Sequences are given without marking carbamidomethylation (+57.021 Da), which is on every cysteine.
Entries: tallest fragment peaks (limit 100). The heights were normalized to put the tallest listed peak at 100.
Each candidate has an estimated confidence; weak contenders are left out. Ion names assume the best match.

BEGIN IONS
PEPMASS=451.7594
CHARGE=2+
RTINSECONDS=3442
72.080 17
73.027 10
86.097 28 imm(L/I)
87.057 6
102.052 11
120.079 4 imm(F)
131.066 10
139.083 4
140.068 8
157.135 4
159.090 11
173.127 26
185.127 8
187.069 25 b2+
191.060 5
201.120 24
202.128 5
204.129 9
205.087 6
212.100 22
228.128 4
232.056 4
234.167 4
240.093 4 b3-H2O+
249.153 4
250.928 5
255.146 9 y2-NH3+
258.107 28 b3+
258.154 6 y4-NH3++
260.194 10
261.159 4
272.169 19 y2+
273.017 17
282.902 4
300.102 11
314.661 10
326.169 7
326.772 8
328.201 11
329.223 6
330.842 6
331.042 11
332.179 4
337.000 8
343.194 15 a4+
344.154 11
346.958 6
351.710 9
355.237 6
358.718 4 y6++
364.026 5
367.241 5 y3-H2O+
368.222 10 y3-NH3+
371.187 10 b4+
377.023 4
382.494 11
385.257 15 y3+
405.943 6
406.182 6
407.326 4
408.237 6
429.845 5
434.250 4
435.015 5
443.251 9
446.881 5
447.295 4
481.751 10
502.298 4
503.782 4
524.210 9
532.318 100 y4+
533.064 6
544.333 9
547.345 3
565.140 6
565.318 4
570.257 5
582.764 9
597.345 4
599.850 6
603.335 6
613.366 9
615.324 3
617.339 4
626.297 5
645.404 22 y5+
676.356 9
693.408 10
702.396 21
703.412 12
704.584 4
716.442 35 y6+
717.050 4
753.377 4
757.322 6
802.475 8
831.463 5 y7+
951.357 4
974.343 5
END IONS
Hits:
- ADALFLPR | high
Explained intensity: 36%
Backbone bonds with an ion: 6 of 7
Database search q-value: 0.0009
Protein match: Nucleoporin autopeptidase (L484_011825, W9SV07)
Location: 722-729
Order not shown by the fragments: P7-R8

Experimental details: The sample comes from Morus alba. The sample: material: suspension culture cells; extract: total protein, phenol extraction, tryptic digest. enzyme=trypsin. Data were collected with CID fragmentation on 6550 iFunnel Q-TOF LC/MS.